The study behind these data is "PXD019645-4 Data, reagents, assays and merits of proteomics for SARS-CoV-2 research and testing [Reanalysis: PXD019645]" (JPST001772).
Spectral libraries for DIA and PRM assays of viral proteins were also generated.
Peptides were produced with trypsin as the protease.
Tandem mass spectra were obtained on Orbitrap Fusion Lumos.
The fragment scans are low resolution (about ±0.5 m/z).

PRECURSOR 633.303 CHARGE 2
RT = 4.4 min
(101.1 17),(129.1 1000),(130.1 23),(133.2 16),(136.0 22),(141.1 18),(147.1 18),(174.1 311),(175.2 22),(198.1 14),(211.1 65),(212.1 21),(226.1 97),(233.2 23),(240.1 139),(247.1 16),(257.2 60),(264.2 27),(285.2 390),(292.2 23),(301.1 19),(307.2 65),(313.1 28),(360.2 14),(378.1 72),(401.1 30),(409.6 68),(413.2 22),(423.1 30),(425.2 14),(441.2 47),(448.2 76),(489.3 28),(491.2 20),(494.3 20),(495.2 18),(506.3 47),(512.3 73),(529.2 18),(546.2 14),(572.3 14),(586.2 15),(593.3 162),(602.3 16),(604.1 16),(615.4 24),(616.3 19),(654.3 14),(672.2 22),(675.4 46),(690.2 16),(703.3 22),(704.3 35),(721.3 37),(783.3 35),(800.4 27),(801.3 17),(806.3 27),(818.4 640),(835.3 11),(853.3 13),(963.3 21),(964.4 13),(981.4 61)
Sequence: QRYRDEDQR
Probability correct: 85%
Other contenders: GNLQVC[Carbamidomethyl]AM[Oxidation]ASAK, 10%
More than one peptide fits the precursor and some of the fragments.
Molecular formula: C50H80N20O19
Calculated mass: 1264.5909 Da
Bond coverage: 2 of 8
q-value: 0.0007
Observed mass: 1264.591 Da
Peak identities (top candidate): y6 at 818.4 | b2 at 285.2 | b3 at 448.2 | y7 at 981.4 | a2 at 257.2 | y6-H2O at 800.4 | imm. Y at 136.0